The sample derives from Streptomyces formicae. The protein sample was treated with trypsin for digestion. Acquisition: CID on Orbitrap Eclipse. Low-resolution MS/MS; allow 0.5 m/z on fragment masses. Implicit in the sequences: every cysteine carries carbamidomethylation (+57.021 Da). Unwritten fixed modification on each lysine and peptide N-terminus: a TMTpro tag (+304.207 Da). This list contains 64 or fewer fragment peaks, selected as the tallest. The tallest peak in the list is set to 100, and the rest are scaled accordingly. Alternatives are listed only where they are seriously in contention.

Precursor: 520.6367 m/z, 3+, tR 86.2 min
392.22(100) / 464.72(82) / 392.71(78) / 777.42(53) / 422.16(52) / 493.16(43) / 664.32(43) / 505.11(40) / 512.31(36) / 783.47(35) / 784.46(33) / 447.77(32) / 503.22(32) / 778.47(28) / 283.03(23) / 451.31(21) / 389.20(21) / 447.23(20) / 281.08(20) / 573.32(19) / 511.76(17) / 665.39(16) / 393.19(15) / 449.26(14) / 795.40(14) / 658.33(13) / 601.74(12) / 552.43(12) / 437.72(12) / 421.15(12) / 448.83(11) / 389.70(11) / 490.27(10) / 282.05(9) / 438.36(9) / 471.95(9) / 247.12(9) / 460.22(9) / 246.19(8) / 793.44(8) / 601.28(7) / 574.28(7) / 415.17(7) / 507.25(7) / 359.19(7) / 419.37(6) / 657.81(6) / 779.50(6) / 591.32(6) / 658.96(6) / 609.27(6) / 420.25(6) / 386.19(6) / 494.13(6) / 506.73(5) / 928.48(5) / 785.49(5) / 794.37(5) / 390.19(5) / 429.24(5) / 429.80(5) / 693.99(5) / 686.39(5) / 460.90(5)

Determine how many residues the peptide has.
Residue count: 11.

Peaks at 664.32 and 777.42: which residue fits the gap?
The spacing of 113.10 matches leucine or isoleucine (L/I), whose residue mass is 113.08.

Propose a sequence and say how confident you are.
ETELPLDVLAR, probability 0.99

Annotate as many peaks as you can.
y2 246.19
y3 359.19
y5 573.32
y6 686.39
y7 783.47
y7++ 392.22
y8++ 449.26
b3 664.32
b4 777.42
b5++ 437.72
b8++ 601.74
b9++ 658.33
a2 507.25
y5 isotope 574.28
b3 isotope 665.39
b4 isotope 778.47

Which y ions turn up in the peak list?
y2, y3, y5, y6, y7 and y8.

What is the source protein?
aminodeoxychorismate lyase (KY5_1331c, A0A291Q3R9), residues 214 to 224.

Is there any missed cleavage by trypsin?
Missed cleavages: none.

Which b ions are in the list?
b3, b4, b5, b8 and b9.